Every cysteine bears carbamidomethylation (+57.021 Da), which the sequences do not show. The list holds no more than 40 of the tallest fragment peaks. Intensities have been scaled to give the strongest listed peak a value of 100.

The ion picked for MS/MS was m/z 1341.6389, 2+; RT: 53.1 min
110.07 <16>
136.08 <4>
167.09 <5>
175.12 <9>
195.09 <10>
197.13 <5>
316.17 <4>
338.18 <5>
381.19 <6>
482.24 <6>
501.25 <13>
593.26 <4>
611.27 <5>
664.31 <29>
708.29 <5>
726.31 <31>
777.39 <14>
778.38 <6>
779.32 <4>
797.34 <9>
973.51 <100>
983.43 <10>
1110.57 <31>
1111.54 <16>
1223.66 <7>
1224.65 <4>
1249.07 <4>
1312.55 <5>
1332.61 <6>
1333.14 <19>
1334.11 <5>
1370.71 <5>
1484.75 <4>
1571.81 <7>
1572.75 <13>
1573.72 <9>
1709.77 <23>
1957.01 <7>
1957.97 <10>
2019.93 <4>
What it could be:
  SVGHTEDAWQSNFLHPVIYYYR - 99%
Modified residues: none | Elemental formula: C125H172N32O35 | Theoretical neutral mass: 2681.2663 Da | Precursor mass error: -1.1 ppm | Bonds covered: 17 of 21 | Protein match: FAD-dependent oxidoreductase domain-containing protein 2 (FOXRED2, Q8IWF2) | Species: Homo sapiens | Neutral mass: 2681.263 Da
Assignments: 175.12 y1 | 338.18 y2 | 501.25 y3 | 664.31 y4 | 777.39 y5 | 973.51 y7 | 1110.57 y8 | 1223.66 y9 | 1370.71 y10 | 1484.75 y11 | 1571.81 y12 | 381.19 b4 | 482.24 b5 | 611.27 b6 | 726.31 b7 | 797.34 b8 | 983.43 b9 | 1312.55 b12 | 1709.77 b15 | 593.26 b6-H2O | 708.29 b7-H2O | 779.32 b8-H2O | 1332.61 prec-H2O²⁺ | 1333.14 prec-NH3²⁺ | 167.09 internal GH-CO | 195.09 internal GH | 197.13 internal PV | 110.07 immonium H | 136.08 immonium Y

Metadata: The sample was sourced from Homo sapiens. Proteins were proteolysed with trypsin. The technique used to fragment the peptides was HCD.